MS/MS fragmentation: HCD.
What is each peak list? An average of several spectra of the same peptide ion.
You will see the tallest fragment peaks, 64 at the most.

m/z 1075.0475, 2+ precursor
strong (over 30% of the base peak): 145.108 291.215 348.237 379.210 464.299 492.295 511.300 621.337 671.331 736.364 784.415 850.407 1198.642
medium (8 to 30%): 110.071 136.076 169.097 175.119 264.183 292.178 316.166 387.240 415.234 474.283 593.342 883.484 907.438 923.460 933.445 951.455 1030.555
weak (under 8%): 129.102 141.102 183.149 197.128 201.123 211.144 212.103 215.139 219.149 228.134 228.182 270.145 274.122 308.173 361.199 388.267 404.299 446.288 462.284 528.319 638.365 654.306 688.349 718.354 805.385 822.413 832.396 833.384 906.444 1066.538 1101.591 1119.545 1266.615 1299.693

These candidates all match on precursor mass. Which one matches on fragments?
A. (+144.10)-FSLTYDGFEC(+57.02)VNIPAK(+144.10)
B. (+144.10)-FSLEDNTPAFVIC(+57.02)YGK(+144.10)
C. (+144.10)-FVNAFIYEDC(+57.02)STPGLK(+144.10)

B

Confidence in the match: confident, 99%
Fragment annotation: [(291.215, "y1"), (348.237, "y2"), (511.300, "y3"), (671.331, "y4"), (784.415, "y5"), (883.484, "y6"), (1030.555, "y7"), (1101.591, "y8"), (1198.642, "y9"), (1299.693, "y10"), (292.178, "b1"), (379.210, "b2"), (492.295, "b3"), (621.337, "b4"), (736.364, "b5"), (850.407, "b6"), (951.455, "b7"), (1119.545, "b9"), (1266.615, "b10"), (654.306, "y4-NH3"), (361.199, "b2-H2O"), (474.283, "b3-H2O"), (718.354, "b5-H2O"), (832.396, "b6-H2O"), (833.384, "b6-NH3"), (933.445, "b7-H2O"), (264.183, "a1"), (464.299, "a3"), (593.342, "a4"), (822.413, "a6"), (923.460, "a7"), (1066.538, "precursor-NH3 2+"), (141.102, "internal PA-CO"), (169.097, "internal PA"), (201.123, "internal SL"), (270.145, "internal TPA"), (274.122, "internal IC(+57.02)"), (316.166, "internal PAF"), (415.234, "internal PAFV"), (528.319, "internal PAFVI"), (688.349, "internal PAFVIC(+57.02)"), (136.076, "Imm-Y"), (145.108, "whole tag")]